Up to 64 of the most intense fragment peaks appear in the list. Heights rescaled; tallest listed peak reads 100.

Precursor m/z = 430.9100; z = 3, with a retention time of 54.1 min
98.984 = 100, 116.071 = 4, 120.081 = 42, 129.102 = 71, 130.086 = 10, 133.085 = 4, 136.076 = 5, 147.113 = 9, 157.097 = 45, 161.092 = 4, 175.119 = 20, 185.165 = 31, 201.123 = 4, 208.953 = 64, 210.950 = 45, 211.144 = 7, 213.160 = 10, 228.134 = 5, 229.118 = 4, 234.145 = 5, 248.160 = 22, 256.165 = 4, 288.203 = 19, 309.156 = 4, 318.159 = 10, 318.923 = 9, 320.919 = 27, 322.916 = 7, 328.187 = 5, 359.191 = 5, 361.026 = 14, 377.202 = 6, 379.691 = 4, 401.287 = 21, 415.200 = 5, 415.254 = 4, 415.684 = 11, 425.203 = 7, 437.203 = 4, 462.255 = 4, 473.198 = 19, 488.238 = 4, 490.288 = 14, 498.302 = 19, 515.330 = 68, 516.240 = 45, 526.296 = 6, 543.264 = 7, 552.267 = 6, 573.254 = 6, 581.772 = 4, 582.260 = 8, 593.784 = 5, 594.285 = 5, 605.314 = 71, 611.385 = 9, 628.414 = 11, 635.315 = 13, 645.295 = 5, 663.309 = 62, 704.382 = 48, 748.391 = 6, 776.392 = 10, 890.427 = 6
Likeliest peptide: TREEFLNLIR (prob. 0.99)
Mass error: -0.8 ppm
Explained intensity: 32%
Backbone bonds with an ion: 6 of 9
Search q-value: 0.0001
Protein's organism: Synechocystis sp.
Stretches of unproven order: T1-E4
Identified fragments:
175.12 y(1)
288.20 y(2)
401.29 y(3)
515.33 y(4)
628.41 y(5)
516.24 b(4)
663.31 b(5)
776.39 b(6)
890.43 b(7)
498.30 y(4)-NH3
611.39 y(5)-NH3
645.30 b(5)-H2O
379.69 b(6)-H2O²⁺
437.20 b(7)-NH3²⁺
635.32 a(5)
120.08 Imm-F

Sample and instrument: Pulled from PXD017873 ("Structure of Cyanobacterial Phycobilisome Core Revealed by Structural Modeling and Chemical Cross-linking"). The material is from Synechocystis sp. PCC 6803 substr. GT-S. Sample details: treatment: BS3 chemical cross-linking. The peptides come from proteins digested with trypsin. Acquisition instrument: Q Exactive HF.